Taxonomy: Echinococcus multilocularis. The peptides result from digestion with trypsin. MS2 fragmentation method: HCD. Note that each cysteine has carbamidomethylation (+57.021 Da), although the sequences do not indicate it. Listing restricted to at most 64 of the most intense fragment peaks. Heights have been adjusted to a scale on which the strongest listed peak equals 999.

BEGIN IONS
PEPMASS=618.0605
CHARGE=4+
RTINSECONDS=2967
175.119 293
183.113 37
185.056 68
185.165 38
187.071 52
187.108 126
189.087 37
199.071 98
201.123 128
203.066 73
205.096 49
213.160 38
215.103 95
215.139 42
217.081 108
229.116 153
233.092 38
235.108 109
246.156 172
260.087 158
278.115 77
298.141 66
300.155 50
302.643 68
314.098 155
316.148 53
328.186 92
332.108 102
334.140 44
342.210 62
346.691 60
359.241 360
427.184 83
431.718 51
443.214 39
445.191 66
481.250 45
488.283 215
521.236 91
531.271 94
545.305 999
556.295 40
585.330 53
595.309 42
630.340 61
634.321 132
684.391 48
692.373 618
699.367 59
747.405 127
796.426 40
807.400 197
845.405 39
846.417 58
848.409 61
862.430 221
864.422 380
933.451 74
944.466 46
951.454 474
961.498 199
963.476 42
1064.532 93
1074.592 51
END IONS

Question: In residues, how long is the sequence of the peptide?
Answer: Peptide length = 22 residues.

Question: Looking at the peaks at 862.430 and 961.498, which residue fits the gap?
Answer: Difference 99.068, in line with valine (V) (residue mass 99.068).

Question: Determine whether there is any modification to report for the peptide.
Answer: No, nothing to report.

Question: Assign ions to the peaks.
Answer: 175.12 y1, 246.16 y2, 359.24 y3, 488.28 y4, 545.31 y5, 692.37 y6, 346.69 y6++, 807.40 y7, 864.42 y8, 951.45 y9, 1064.53 y10, 278.12 b2, 521.24 b4, 634.32 b5, 747.41 b6, 862.43 b7, 431.72 b7++, 961.50 b8, 481.25 b8++, 1074.59 b9, 595.31 b10++, 342.21 y3-NH3, 846.42 y8-H2O, 933.45 y9-H2O, 845.41 b7-NH3, 944.47 b8-NH3, 183.11 LS-H2O internal, 185.06 DS-H2O internal, 185.17 VL-CO internal, 187.07 GE internal, 187.11 DV-CO internal, 189.09 SE-CO internal, 199.07 SE-H2O internal, 201.12 LS internal, 203.07 DS internal, 205.10 FG internal, 213.16 VL internal, 215.10 DV internal, 217.08 SE internal, 229.12 DL internal, 260.09 SGD internal, 298.14 LDS-H2O internal, 300.16 GEL internal, 314.10 DSE-H2O internal, 316.15 LDS internal, 328.19 LDV internal, 332.11 DSE internal, 334.14 FGE internal, 443.21 DVLD internal, 445.19 LDSE internal

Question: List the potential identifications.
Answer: YNKDLLDVLDSELSGDFGELAR
ID confidence: very strong, 99%

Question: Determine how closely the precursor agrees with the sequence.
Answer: Calc. m/z 618.0591, error +2.3 ppm.